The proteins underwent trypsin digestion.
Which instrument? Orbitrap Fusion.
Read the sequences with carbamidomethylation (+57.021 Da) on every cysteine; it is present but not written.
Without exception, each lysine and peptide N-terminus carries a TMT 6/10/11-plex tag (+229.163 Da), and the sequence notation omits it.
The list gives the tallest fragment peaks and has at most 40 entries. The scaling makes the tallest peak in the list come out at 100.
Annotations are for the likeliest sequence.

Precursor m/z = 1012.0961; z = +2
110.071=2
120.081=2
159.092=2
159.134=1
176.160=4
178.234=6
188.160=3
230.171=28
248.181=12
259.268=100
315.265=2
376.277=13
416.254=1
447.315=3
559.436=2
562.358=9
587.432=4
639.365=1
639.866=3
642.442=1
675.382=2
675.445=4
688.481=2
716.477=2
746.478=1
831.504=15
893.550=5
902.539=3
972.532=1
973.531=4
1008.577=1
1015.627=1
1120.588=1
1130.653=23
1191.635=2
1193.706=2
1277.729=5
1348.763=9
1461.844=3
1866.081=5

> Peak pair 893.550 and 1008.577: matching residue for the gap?
The peaks are 115.027 apart, matching aspartate (D) with residue mass 115.027.

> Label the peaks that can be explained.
[(376.277, "y1"), (562.358, "y2"), (675.445, "y3"), (746.478, "y4"), (893.550, "y5"), (1008.577, "y6"), (587.432, "b1"), (716.477, "b2"), (831.504, "b3"), (902.539, "b4"), (1015.627, "b5"), (1130.653, "b6"), (1277.729, "b7"), (639.365, "b7 2+"), (1348.763, "b8"), (1461.844, "b9"), (559.436, "a1"), (688.481, "a2"), (120.081, "Imm-F"), (159.092, "Imm-W"), (230.171, "intact tag")]

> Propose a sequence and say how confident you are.
KEDALDFALWK (prob. 0.99)

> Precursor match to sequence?
The error is +0.9 ppm relative to the theoretical m/z of 1012.0952.

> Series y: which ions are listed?
y1, y2, y3, y4, y5 and y6.

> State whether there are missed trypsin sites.
n = 1; after K1.

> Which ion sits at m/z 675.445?
The peak at m/z 675.445 is y3: the last 3 residues (LWK), charge 1+.